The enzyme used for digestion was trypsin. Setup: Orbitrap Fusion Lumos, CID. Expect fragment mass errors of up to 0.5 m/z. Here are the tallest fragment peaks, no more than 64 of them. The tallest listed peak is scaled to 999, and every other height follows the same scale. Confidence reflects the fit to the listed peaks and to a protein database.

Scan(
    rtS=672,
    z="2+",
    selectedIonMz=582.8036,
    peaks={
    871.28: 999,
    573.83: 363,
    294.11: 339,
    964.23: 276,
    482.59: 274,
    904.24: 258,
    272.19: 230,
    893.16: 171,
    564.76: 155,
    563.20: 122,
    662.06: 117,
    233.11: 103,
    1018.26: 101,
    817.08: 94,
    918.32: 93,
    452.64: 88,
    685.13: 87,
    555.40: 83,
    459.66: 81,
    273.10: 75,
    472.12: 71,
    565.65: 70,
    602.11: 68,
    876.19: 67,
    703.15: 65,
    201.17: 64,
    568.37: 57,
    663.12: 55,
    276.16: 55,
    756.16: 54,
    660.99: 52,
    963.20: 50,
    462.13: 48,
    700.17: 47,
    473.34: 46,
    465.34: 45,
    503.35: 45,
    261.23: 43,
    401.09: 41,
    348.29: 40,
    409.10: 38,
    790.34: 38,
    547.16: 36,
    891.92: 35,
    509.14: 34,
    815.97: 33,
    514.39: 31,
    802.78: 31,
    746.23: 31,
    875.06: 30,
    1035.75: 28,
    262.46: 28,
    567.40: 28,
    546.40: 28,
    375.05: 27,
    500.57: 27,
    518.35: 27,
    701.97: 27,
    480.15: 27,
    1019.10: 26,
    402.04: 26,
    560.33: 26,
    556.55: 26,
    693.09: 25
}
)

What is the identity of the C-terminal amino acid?
The residue is lysine (K).

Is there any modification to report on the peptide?
Nope.

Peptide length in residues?
A total of 10 residues.

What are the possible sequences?
FINQVNTNSK (confident)

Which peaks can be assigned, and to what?
563.20: y(5), 662.06: y(6) +V, 790.34: y(7) +Q, 904.24: y(8) +N, 452.64: y(8)++, 375.05: b(3) +FIN, 602.11: b(5) +QV, 817.08: b(7) +NT, 1018.26: b(9) +NS, 233.11: a(2), 573.83: precursor-H2O++, 663.12: y(6) 13C, 1019.10: b(9) 13C

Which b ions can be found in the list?
b3, b5, b7 and b9.

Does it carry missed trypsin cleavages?
None present.

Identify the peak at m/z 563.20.
m/z 563.20 is assigned as y(5), that is, the last 5 residues (NTNSK), charge 1+.

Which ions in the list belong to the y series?
y5, y6, y7 and y8.